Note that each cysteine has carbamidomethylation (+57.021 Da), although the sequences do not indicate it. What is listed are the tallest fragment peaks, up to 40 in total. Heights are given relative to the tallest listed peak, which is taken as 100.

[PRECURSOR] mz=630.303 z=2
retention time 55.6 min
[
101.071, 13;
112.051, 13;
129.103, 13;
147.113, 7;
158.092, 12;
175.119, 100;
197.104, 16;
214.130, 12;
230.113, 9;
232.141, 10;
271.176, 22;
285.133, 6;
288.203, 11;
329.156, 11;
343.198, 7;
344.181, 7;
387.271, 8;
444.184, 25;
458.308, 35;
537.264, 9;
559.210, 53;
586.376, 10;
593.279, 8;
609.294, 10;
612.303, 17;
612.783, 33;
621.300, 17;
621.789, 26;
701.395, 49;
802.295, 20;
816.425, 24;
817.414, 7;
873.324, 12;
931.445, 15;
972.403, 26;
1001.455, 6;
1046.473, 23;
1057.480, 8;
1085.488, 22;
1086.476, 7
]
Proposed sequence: GRDDDNEAVIR [high]
Mods: none
Chemical formula: C49H82N18O21
Monoisotopic mass: 1258.5902 Da
Intensity explained: 74%
Bond coverage: 8 of 10
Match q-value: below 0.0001
Observed mass: 1258.591 Da
Residues whose order the peaks leave open: G1-R2, N6-E7
Marked peaks:
[
101.071, 13 <?>;
112.051, 13 <?>;
129.103, 13 <?>;
147.113, 7 <?>;
158.092, 12 <y1-17>;
175.119, 100 <y1>;
197.104, 16 <b2-17>;
214.130, 12 <b2>;
230.113, 9 <?>;
232.141, 10 <?>;
271.176, 22 <y2-17>;
285.133, 6 <?>;
288.203, 11 <y2>;
329.156, 11 <b3>;
343.198, 7 <?>;
344.181, 7 <?>;
387.271, 8 <y3>;
444.184, 25 <b4>;
458.308, 35 <y4>;
537.264, 9 <?>;
559.210, 53 <b5>;
586.376, 10 <?>;
593.279, 8 <y10-17(2+)>;
609.294, 10 <?>;
612.303, 17 <?>;
612.783, 33 <?>;
621.300, 17 <precursor-18(2+)>;
621.789, 26 <precursor-17(2+)>;
701.395, 49 <y6>;
802.295, 20 <b7>;
816.425, 24 <y7>;
817.414, 7 <?>;
873.324, 12 <b8>;
931.445, 15 <y8>;
972.403, 26 <b9>;
1001.455, 6 <?>;
1046.473, 23 <y9>;
1057.480, 8 <?>;
1085.488, 22 <b10>;
1086.476, 7 <?>
]

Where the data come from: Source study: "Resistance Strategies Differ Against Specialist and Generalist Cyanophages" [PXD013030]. Sample conditions: organism: Synechococcus; treatment: cyanophage infection. Proteins were proteolysed with trypsin. Instrument used: Q Exactive. Fragmentation used: HCD.